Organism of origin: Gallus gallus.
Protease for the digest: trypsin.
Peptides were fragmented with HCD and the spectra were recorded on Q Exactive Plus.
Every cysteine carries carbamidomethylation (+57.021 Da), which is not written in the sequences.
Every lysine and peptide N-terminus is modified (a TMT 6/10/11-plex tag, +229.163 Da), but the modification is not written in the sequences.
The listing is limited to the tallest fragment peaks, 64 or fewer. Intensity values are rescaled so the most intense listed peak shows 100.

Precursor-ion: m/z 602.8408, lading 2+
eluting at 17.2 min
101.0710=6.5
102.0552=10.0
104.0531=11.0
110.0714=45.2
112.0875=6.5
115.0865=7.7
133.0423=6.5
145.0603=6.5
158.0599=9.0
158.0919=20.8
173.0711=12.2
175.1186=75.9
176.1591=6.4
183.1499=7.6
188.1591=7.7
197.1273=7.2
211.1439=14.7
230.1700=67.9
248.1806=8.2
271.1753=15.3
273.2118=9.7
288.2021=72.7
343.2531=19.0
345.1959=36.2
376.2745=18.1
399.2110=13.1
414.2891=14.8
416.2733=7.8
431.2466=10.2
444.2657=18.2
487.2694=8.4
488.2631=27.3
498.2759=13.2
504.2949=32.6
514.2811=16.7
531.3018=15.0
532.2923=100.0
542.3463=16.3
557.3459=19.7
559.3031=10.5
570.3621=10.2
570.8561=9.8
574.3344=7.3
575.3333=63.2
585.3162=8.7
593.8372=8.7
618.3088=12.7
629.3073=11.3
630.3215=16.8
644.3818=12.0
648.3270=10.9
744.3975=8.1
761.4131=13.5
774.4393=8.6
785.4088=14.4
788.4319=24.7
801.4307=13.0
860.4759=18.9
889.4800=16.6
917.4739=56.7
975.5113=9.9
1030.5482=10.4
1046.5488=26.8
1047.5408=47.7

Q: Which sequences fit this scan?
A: DVLSSGEIR [near certain]

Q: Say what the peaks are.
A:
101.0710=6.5 none
102.0552=10.0 E immonium
104.0531=11.0 none
110.0714=45.2 none
112.0875=6.5 R-NH3 immonium
115.0865=7.7 none
133.0423=6.5 none
145.0603=6.5 none
158.0599=9.0 none
158.0919=20.8 y1-NH3
173.0711=12.2 none
175.1186=75.9 y1
176.1591=6.4 none
183.1499=7.6 none
188.1591=7.7 none
197.1273=7.2 none
211.1439=14.7 none
230.1700=67.9 tag ion
248.1806=8.2 none
271.1753=15.3 y2-NH3
273.2118=9.7 none
288.2021=72.7 y2
343.2531=19.0 none
345.1959=36.2 b1
376.2745=18.1 none
399.2110=13.1 none
414.2891=14.8 none
416.2733=7.8 a2
431.2466=10.2 none
444.2657=18.2 b2
487.2694=8.4 none
488.2631=27.3 none
498.2759=13.2 none
504.2949=32.6 none
514.2811=16.7 none
531.3018=15.0 none
532.2923=100.0 none
542.3463=16.3 none
557.3459=19.7 b3
559.3031=10.5 none
570.3621=10.2 none
570.8561=9.8 none
574.3344=7.3 none
575.3333=63.2 none
585.3162=8.7 none
593.8372=8.7 precursor-H2O^2+
618.3088=12.7 none
629.3073=11.3 none
630.3215=16.8 y6-H2O
644.3818=12.0 b4
648.3270=10.9 y6
744.3975=8.1 none
761.4131=13.5 y7
774.4393=8.6 none
785.4088=14.4 none
788.4319=24.7 b6
801.4307=13.0 none
860.4759=18.9 y8
889.4800=16.6 a7
917.4739=56.7 b7
975.5113=9.9 none
1030.5482=10.4 b8
1046.5488=26.8 none
1047.5408=47.7 none

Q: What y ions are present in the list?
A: y1, y2, y6, y7 and y8.

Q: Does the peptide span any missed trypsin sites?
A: Zero.

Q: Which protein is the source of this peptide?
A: Chitobiosyldiphosphodolichol beta-mannosyltransferase (ALG1, A0A8V0Z1B7), residues 73 to 81.